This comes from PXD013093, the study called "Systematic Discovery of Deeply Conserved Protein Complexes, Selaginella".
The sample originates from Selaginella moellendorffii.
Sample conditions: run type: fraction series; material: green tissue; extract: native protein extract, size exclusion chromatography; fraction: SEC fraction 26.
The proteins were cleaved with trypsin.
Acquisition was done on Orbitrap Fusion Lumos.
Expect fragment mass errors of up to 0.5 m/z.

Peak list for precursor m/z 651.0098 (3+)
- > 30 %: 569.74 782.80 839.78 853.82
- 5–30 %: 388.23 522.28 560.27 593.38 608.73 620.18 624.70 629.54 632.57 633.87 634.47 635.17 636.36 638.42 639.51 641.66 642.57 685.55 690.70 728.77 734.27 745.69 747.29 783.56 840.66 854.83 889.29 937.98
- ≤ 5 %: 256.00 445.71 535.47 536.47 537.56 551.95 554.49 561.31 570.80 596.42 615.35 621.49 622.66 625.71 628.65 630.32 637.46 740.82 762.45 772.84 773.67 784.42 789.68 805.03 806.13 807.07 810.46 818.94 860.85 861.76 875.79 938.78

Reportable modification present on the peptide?
No, nothing to report.

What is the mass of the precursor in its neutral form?
Computed: 1950.008 Da. Method: (m/z − 1.00728) × 3.

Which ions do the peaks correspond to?
y10(2+) = 633.87; y12(2+) +SL = 734.27; y13(2+) +P = 782.80; y13(3+) = 522.28; y14(3+) +N = 560.27; y15(3+) +V = 593.38; b4 = 388.23; y14(2+) or b15(2+) = 839.78

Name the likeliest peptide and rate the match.
SSVNPSLPRPQWEAQVR
Match confidence: fairly confident
Not ruled out: -